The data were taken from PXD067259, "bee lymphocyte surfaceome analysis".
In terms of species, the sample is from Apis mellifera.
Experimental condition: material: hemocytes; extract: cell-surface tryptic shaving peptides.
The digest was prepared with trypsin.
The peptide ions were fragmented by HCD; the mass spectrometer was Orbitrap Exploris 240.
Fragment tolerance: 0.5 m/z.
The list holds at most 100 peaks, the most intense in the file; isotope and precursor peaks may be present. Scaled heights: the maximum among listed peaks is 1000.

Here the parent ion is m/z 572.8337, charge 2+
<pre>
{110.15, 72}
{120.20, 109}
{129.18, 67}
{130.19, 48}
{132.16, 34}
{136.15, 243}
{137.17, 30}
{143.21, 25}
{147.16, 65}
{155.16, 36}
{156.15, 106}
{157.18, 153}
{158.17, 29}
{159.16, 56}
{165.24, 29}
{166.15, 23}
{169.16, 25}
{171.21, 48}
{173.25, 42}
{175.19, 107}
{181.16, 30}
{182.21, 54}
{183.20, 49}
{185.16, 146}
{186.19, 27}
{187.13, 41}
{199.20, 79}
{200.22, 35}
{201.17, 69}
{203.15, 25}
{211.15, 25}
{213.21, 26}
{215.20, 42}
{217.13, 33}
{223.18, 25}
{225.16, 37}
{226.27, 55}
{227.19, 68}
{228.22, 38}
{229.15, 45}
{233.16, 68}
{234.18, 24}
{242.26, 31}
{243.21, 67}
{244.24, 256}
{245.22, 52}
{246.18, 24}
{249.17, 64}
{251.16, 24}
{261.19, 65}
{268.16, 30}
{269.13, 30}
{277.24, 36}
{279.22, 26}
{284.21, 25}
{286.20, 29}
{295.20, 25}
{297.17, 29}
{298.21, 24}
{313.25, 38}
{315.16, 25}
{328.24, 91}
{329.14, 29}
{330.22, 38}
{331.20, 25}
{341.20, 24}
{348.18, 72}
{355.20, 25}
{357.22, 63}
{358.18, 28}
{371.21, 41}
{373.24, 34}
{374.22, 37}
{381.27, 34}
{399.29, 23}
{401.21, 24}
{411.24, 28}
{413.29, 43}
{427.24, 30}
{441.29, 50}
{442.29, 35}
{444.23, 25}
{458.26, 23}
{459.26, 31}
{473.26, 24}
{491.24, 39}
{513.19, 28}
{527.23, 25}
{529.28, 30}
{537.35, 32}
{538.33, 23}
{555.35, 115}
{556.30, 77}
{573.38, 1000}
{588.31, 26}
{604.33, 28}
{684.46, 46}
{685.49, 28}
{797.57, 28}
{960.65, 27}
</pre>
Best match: SPYIVDILPK (prob. 0.99)
Formula: C55H89N11O15 | Error: -1.0 ppm | Intensity explained: 22% | Cleavages seen: 6 of 9 | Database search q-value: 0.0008 | Protein: Filamin-like isoform X1 (LOC409697, A0A7M7L0I8) | Location: 659-668 | Organism: Apis mellifera | Observed mass: 1143.653 Da
Fragment ions: 244.24 = y2, 136.15 = immonium Y, 157.18 = a2, 185.16 = b2, 348.18 = b3, 227.19 = y2-NH3, 129.18 = y1-H2O, 147.16 = y1, 357.22 = y3, 684.46 = y6, 330.22 = b3-H2O, 797.57 = y7, 960.65 = y8